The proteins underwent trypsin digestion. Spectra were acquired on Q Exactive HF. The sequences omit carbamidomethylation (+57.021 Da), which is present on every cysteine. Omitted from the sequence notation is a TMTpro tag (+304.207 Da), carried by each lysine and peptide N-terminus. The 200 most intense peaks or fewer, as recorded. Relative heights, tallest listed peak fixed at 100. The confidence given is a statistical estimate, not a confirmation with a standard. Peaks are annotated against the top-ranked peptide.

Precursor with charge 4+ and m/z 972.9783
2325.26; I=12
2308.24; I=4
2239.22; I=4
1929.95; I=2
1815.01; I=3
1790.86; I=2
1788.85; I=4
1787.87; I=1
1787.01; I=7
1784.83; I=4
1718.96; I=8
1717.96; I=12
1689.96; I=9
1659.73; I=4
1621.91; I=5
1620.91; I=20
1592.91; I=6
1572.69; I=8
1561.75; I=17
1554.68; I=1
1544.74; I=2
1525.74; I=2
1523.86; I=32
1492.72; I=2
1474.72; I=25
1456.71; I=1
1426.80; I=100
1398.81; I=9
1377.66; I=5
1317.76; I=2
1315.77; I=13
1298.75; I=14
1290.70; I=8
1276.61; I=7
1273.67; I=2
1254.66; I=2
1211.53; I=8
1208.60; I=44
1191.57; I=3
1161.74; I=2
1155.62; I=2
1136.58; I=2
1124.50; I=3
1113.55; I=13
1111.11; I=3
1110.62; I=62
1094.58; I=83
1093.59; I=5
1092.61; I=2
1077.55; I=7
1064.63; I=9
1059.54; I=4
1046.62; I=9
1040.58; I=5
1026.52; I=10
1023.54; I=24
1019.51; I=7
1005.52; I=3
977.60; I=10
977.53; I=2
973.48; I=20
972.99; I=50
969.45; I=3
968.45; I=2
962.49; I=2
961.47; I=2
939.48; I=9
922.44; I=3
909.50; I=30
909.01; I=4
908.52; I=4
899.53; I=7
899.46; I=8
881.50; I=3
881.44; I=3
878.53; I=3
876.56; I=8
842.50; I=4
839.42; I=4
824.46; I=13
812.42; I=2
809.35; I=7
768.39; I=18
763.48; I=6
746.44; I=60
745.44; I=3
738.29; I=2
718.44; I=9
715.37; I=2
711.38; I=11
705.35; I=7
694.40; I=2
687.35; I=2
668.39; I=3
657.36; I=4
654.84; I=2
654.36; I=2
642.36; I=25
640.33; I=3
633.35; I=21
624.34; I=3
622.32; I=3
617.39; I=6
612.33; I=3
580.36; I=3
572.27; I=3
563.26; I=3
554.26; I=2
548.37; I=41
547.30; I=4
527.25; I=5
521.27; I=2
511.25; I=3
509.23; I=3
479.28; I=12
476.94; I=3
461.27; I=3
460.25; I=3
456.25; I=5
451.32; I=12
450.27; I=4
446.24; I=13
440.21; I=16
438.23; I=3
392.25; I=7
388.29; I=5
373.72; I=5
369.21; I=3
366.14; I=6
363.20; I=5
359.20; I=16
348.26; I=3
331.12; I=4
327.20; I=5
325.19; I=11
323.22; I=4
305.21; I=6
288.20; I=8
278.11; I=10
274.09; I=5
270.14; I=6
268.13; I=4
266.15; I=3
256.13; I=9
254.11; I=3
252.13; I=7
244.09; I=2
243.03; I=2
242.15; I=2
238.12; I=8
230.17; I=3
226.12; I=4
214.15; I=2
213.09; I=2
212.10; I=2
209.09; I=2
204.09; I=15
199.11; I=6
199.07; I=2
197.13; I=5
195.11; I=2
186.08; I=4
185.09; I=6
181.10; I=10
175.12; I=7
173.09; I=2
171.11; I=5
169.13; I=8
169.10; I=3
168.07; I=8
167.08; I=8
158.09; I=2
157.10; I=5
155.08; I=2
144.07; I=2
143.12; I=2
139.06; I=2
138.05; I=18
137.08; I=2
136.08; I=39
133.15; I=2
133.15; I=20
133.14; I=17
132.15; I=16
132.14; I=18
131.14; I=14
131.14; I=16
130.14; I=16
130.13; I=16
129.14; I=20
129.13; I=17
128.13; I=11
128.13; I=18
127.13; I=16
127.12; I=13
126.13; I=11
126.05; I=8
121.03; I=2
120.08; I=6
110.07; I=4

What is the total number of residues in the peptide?
Number of residues: 34.

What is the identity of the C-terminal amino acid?
Arginine, written R.

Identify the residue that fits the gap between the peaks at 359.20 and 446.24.
The residue matching the gap of 87.04 is serine (S), residue mass 87.03.

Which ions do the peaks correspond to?
reporter	126.13
reporter	127.12
reporter	127.13
reporter	128.13
reporter	128.13
reporter	129.13
reporter	129.14
reporter	130.13
reporter	130.14
reporter	131.14
reporter	131.14
reporter	132.14
reporter	132.15
reporter	133.14
reporter	133.15
reporter	133.15
imm. Y	136.08
imm. Y isotope	137.08
y1-NH3	158.09
y1	175.12
int. PTA-H2O	252.13
int. PTA	270.14
cleaved tag	305.21
int. PVQ	325.19
int. QDS	331.12
y3	359.20
int. PTAV	369.21
b1	392.25
int. PVQD	440.21
y4	446.24
int. PTAVS	456.25
b2-H2O	461.27
b2	479.28
int. PVQDS	527.25
y6-H2O	624.34
b4	633.35
int. PVQDSL	640.33
y6	642.36
y7-H3PO4	711.38
a5	718.44
b5	746.44
y7	809.35
y8-H3PO4	824.46
a6	881.50
b6	909.50
y8	922.44
y9-H3PO4	939.48
b7	1023.54
y10-H3PO4	1026.52
b8-NH3	1077.55
b8	1094.58
y11-H3PO4	1113.55
y10	1124.50
y11	1211.53
b10-NH3	1273.67
y12-H3PO4	1276.61
b10	1290.70
y13-H3PO4	1377.66
y14-H3PO4	1474.72
y14-H2O	1554.68
y15-H3PO4	1561.75
y14	1572.69
y15	1659.73
y19-H3PO4	1929.95

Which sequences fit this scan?
SSPGLYNAPVQDSLQPTAVSPTYSSDIS[Phospho]PVSPSR (confidence 0.99)

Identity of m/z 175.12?
The peak at m/z 175.12 is the ion y1, which here means the last residue (R), charge 1+.